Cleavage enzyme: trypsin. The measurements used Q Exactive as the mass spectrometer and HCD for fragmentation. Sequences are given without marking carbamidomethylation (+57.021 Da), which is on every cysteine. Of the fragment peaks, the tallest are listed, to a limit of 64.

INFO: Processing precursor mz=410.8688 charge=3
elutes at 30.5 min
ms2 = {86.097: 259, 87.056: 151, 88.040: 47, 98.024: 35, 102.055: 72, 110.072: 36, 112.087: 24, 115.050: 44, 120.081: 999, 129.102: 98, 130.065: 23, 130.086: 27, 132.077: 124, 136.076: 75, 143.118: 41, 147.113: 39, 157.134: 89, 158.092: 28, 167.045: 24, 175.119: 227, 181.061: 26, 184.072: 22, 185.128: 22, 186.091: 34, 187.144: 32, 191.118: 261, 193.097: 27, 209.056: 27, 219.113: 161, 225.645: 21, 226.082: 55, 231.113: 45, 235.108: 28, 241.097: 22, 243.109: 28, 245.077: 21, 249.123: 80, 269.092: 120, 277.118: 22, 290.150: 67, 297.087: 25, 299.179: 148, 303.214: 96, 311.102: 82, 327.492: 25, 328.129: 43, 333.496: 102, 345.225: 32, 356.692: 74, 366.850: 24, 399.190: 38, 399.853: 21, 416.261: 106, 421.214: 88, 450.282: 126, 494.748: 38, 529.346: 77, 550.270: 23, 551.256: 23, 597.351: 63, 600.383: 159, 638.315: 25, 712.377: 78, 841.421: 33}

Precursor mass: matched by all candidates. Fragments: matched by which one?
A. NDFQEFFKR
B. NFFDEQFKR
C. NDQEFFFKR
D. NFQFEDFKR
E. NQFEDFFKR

Answer: E
How many b and y ions match? 6 for A, 4 for B, 6 for C, 6 for D and 12 for E.

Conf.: 0.99
Matched peaks:
a1 87.056
immonium D 88.040
immonium E 102.055
immonium R-NH3 112.087
immonium F 120.081
y1-NH3 158.092
y1 175.119
y3^2 225.645
b2-NH3 226.082
b2 243.109
ED internal 245.077
FE-CO internal 249.123
FE internal 277.118
y4^2 299.179
y2 303.214
y5^2 356.692
y6^2 421.214
y3 450.282
y7^2 494.748
y4 597.351
y5 712.377
y6 841.421
Another precursor seems to contribute: AFALAGLR [z=2] - b2 219.113, b3 290.150, y3 345.225, y4 416.261, y5 529.346, y6 600.383